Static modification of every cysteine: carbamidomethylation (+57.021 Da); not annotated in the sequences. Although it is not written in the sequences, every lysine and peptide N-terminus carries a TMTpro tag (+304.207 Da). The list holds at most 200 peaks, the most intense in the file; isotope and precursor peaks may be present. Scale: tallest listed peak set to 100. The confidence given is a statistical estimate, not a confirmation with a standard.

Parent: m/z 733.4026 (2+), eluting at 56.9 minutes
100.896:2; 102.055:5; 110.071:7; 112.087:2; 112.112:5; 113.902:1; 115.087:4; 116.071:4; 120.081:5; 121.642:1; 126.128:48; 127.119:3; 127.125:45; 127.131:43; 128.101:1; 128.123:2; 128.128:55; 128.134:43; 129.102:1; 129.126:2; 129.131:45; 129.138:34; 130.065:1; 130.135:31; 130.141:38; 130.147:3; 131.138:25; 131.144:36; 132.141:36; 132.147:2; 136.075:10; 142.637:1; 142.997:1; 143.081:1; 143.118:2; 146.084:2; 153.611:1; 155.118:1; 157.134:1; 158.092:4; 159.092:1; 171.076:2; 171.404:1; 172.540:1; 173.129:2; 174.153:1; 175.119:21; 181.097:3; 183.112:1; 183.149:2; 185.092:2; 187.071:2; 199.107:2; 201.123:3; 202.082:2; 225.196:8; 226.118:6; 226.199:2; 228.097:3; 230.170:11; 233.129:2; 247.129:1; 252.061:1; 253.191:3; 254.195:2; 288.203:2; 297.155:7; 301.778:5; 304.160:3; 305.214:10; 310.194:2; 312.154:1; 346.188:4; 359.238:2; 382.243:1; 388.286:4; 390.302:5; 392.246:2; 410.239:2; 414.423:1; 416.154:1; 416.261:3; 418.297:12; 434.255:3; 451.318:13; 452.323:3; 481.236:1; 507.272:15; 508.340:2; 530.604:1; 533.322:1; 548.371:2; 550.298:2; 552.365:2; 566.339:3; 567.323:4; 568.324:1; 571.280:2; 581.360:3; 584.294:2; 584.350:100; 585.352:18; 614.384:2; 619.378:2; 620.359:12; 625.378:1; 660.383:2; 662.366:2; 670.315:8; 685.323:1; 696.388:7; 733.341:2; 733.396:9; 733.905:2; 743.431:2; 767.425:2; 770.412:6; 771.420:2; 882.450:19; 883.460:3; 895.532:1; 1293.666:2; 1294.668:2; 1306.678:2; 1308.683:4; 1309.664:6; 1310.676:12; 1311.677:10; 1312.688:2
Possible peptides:
1. LYDADPQALR | 0.99
Mods: only the fixed ones | Formula: C59[13C]7H105N15[15N]2O20 | Precursor mass error: +0.6 ppm | Matched intensity: 74% | Backbone bonds with an ion: 8 of 9 | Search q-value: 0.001
Ion assignments:
y1 +R	175.119
y2 +L	288.203
y3 +A	359.238
y5 +PQ	584.350
y7 +AD	770.412
b1 +L	418.297
b2 +Y	581.360
b3 +D	696.388
b4 +A	767.425
b5 +D	882.450
y1-NH3	158.092
y5-NH3	567.323
a1	390.302
parent^2	733.396
internal-DA	187.071
internal-PQ	226.118
internal-PQA	297.155
internal-PQAL	410.239
Imm-R-NH3	112.087
Imm-Y	136.075
cleaved tag	305.214
reporter ion	126.128
reporter ion	127.119
reporter ion	127.125
reporter ion	127.131
reporter ion	128.123
reporter ion	128.128
reporter ion	128.134
reporter ion	129.126
reporter ion	129.131
reporter ion	129.138
reporter ion	130.135
reporter ion	130.141
reporter ion	130.147
reporter ion	131.138
reporter ion	131.144
reporter ion	132.141
reporter ion	132.147
y5-NH3 iso1	568.324
y5 iso1	585.352
y7 iso1	771.420
b5 iso1	883.460

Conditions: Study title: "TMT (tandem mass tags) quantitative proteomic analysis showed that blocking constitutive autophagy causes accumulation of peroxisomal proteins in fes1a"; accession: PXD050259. The sample was prepared from Arabidopsis thaliana. Nine-day-old seedlings were lysed in SDT buffer, digested with trypsin by FASP, and 100 µg peptides per sample were TMT-labelled. The pooled peptides were fractionated and analysed by LC-MS/MS on a Q Exactive HF. Sample conditions: material: seedlings; medium: MS solid medium. Digestion of the proteins employed trypsin. Spectra were acquired by HCD fragmentation; the instrument was Q Exactive HF.